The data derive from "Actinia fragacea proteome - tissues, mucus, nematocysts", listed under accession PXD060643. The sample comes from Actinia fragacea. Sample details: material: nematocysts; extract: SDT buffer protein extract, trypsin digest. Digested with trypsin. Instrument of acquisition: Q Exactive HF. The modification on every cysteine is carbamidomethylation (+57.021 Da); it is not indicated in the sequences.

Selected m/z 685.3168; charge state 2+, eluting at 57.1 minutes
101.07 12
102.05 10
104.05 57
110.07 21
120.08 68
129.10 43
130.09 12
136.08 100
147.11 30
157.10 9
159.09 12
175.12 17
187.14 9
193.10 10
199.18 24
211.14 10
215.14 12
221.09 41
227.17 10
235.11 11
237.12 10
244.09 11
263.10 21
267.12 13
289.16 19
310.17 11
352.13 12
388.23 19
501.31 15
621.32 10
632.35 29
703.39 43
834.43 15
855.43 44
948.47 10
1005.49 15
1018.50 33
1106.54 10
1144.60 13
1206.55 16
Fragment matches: 147.11 [y1], 310.17 [y2], 855.43 [y7], 1018.50 [y8], 1206.55 [y10], 221.09 [b2], 352.13 [b3], 129.10 [y1-H2O], 130.09 [y1-NH3], 193.10 [a2], 104.05 [immonium M], 120.08 [immonium F], 136.08 [immonium Y]
ID: YGMYGLNNFYK, confident, 99%
Monoisotopic mass: 1368.6173 Da
Precursor error: +1.3 ppm
From protein: Poly [ADP-ribose] polymerase (LOC116301314, A0A6P8IH89)
Position in protein: 920-930
Neutral mass: 1368.619 Da
Looks chimeric with: FDTGNMAMIVGGR/2 at m/z 684.82, with 175.12 [y1], 263.10 [b2], 289.16 [y3], 388.23 [y4], 501.31 [y5], 632.35 [y6], 703.39 [y7], 834.43 [y8], 948.47 [y9], 1005.49 [y10], 1106.54 [y11]